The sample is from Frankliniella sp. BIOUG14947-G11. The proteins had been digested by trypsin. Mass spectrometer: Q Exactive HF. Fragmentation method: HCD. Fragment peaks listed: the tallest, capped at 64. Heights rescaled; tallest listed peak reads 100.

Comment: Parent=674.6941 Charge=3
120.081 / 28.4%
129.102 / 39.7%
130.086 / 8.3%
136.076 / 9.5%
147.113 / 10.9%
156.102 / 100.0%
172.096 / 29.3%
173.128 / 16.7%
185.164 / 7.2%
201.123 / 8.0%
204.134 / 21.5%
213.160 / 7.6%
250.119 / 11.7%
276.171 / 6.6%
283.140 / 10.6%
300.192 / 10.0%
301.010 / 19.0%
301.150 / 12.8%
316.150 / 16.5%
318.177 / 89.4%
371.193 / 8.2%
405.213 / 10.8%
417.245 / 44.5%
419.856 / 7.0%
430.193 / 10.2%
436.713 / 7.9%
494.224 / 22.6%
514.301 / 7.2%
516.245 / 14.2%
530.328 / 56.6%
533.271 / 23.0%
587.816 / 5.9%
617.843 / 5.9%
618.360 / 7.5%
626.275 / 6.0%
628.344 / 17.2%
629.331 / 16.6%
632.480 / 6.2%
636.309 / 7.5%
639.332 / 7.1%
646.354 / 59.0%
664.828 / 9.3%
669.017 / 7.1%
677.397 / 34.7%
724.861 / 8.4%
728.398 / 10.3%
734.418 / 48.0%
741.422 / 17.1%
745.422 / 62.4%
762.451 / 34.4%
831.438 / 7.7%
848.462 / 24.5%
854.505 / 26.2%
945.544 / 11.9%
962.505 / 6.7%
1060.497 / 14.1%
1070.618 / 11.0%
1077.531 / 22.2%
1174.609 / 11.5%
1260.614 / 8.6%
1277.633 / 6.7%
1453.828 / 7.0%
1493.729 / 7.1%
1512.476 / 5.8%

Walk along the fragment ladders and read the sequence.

The 3+ precursor ion, m/z 674.6941, has neutral mass 2021.060 Da.

Reading from the C-terminal end, the y series starts at water plus a proton (19.018):
y1 147.113: +128.095 = K
y2 204.134: +57.021 = G
y3 318.177: +114.043 = N
y4 417.245: +99.068 = V
y5 530.328: +113.083 = L/I
y6 677.397: +147.069 = F
y7 734.418: +57.021 = G
y8 848.462: +114.044 = N
y9 962.505: +114.043 = N
y10 1077.531: +115.026 = D
Going from the last y ion to the whole peptide (MH+): 944.54 = residues left unassigned

Reading from the N-terminal end, the b series starts at a proton (1.007):
b2 276.171: +275.164 = possibly F + K
b3 405.213: +129.042 = E
b4 533.271: +128.058 = Q
b5 646.354: +113.083 = L/I
b6 745.422: +99.068 = V
b? 945.544: +200.122 = possibly L/I + S, or T + V
b? 1174.609: +229.065 = possibly D + N

These steps get as far as [gap 275.164]EQLV[gap 200.122]DNNGFLVNGK, leaving the gaps open. Mass does not tell L from I, so L stands for either.

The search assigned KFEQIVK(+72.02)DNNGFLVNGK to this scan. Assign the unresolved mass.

KF accounts for the 275.164 gap (calc. 275.163).
K(+72.02) accounts for the 200.122 gap (calc. 200.116).
Calculated mass 2021.058 Da; observed 2021.060 Da.

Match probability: 90%
What each peak is: 120.081 Imm-F, 129.102 y1-H2O, 130.086 y1-NH3, 147.113 y1, 185.164 int. IV-CO, 204.134 y2, 213.160 int. IV, 276.171 b2, 300.192 int. VK(+72.02), 301.150 y3-NH3, 316.150 int. K(+72.02)D, 318.177 y3, 371.193 int. EQI, 405.213 b3, 417.245 y4, 430.193 int. K(+72.02)DN, 516.245 b4-NH3, 530.328 y5, 533.271 b4, 618.360 a5, 628.344 b5-H2O, 629.331 b5-NH3, 639.332 y11^2, 646.354 b5, 664.828 b11-NH3^2, 669.017 p-NH3^3, 677.397 y6, 728.398 b6-NH3, 734.418 y7, 745.422 b6, 831.438 y8-NH3, 848.462 y8, 945.544 b7, 962.505 y9, 1060.497 y10-NH3, 1077.531 y10, 1174.609 b9, 1260.614 y11-NH3